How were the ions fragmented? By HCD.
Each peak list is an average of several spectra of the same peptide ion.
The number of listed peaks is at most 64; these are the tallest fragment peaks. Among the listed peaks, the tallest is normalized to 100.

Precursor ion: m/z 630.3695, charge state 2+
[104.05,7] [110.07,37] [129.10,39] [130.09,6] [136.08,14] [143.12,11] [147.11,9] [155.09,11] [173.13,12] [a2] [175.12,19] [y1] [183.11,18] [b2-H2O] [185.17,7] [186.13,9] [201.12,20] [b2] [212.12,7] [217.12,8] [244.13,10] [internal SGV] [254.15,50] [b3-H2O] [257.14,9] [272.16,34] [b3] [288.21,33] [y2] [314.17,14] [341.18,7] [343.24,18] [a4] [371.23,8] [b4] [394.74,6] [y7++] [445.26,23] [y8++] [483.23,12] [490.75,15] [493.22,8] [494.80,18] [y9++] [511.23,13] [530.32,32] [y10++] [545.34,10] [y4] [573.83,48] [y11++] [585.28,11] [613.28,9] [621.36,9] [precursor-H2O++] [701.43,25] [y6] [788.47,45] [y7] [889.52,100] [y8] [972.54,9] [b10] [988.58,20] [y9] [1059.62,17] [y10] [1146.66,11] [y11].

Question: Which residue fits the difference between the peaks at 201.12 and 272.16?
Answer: The gap comes to 71.04. The residue that fits is alanine (A), residue mass 71.04.

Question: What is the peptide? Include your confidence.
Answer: ISAVTSGVKEIR, probability 99%